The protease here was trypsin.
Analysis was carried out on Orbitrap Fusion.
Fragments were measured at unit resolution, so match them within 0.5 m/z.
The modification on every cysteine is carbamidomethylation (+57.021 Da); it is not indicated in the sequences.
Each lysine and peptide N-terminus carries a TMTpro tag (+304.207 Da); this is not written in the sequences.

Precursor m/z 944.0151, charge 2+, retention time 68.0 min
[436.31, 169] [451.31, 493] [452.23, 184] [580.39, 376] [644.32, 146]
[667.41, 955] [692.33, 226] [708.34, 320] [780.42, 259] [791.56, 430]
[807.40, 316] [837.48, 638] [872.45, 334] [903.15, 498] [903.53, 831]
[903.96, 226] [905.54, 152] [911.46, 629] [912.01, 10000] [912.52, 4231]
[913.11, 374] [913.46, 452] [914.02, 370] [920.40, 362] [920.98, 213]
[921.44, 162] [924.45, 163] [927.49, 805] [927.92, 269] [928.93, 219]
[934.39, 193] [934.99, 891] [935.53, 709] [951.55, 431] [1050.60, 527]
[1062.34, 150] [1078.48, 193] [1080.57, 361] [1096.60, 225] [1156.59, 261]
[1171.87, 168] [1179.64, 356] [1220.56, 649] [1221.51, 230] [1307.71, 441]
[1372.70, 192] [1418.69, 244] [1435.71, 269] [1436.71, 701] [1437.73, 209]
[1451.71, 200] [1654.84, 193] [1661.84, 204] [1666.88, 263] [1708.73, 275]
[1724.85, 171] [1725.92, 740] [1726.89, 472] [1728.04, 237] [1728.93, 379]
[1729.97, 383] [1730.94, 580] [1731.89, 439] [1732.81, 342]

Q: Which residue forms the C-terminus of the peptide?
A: Lysine, symbol K.

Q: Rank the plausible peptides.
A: M[Oxidation]QQVENGLSEK
Match probability: 0.99
Next best: none

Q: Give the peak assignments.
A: 451.31 = y1, 667.41 = y3, 780.42 = y4, 837.48 = y5, 951.55 = y6, 1080.57 = y7, 1179.64 = y8, 1435.71 = y10, 708.34 = b3, 807.40 = b4, 1050.60 = b6, 1220.56 = b8, 1436.71 = b10, 934.99 = precursor-H2O^2+, 1221.51 = b8 13C, 1437.73 = b10 13C